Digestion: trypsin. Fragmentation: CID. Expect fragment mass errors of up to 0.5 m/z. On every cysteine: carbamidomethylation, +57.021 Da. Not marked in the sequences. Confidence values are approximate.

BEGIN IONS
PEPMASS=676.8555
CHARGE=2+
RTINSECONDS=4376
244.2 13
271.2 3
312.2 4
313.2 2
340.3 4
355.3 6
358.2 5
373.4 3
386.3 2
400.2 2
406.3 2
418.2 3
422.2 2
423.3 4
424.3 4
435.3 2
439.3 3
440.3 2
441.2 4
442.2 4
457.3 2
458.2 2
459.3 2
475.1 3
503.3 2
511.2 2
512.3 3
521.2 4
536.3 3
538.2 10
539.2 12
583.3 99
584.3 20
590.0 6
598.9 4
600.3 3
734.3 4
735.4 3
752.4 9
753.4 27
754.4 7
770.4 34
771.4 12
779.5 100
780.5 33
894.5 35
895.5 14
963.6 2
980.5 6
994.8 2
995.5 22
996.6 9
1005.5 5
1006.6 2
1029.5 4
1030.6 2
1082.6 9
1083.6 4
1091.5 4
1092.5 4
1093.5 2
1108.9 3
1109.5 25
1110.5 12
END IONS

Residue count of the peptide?
Length: 13 residues.

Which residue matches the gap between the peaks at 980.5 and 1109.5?
Observed 129.0, residue mass 129.0, matched to glutamate (E).

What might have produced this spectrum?
VGNSTDPVPLEPK
Confidence: 0.99

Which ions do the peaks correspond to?
244.2 -> y(2) | 271.2 -> b(3) | 355.3 -> y(3)-H2O | 358.2 -> b(4) | 373.4 -> y(3) | 441.2 -> b(5)-H2O | 442.2 -> b(5)-NH3 | 459.3 -> b(5) | 583.3 -> y(5) | 584.3 -> y(5) isotope | 598.9 -> y(11)++ | 752.4 -> b(8)-H2O | 753.4 -> b(8)-NH3 | 754.4 -> b(8)-NH3 isotope | 770.4 -> b(8) | 771.4 -> b(8) isotope | 779.5 -> y(7) | 780.5 -> y(7) isotope | 894.5 -> y(8) | 895.5 -> y(8) isotope | 963.6 -> b(10)-NH3 | 980.5 -> b(10) | 995.5 -> y(9) | 996.6 -> y(9) isotope | 1082.6 -> y(10) | 1083.6 -> y(10) isotope | 1091.5 -> b(11)-H2O | 1092.5 -> b(11)-NH3 | 1093.5 -> b(11)-NH3 isotope | 1109.5 -> b(11) | 1110.5 -> b(11) isotope

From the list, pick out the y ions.
y2, y3, y5, y7, y8, y9, y10 and y11.